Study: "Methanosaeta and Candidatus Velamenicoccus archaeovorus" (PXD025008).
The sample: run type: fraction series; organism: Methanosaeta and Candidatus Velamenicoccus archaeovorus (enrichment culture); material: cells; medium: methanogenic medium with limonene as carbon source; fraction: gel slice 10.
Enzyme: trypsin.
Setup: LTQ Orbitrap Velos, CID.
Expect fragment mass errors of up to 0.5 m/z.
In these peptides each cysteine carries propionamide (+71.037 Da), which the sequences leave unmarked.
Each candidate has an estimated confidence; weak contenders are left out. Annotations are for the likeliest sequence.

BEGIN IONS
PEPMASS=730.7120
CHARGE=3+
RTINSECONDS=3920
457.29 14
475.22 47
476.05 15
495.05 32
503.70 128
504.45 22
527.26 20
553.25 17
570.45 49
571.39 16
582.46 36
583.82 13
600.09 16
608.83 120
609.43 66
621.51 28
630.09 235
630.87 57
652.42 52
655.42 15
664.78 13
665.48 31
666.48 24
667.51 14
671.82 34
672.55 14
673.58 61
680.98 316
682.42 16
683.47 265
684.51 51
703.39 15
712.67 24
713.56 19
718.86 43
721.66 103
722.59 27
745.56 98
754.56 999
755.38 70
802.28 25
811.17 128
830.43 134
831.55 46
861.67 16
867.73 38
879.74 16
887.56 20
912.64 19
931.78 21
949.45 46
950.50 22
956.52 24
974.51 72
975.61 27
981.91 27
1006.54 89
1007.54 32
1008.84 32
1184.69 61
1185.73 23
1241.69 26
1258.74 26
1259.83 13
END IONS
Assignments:
* 949.45 = y8
* 475.22 = y8^2
* 1006.54 = y9
* 503.70 = y9^2
* 608.83 = y11^2
* 652.42 = y12^2
* 680.98 = y13^2
* 754.56 = y14^2
* 811.17 = y15^2
* 457.29 = b5
* 570.45 = b6
* 683.47 = b7
* 830.43 = b8
* 887.56 = b9
* 974.51 = b10
* 1184.69 = b12
* 1241.69 = b13
* 621.51 = b13^2
* 745.56 = y14-18^2
* 665.48 = b7-18
* 956.52 = b10-18
* 571.39 = b6 isotope
* 684.51 = b7 isotope
* 831.55 = b8 isotope
* 950.50 = y8 isotope
* 975.61 = b10 isotope
* 1007.54 = y9 isotope
* 1185.73 = b12 isotope
Matches:
- AGVTQIIFGSPLGPDM(ox)TNSIR, 0.99
Calculated mass: 2189.1151 Da; Intensity explained: 70%; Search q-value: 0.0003; Neutral mass: 2189.114 Da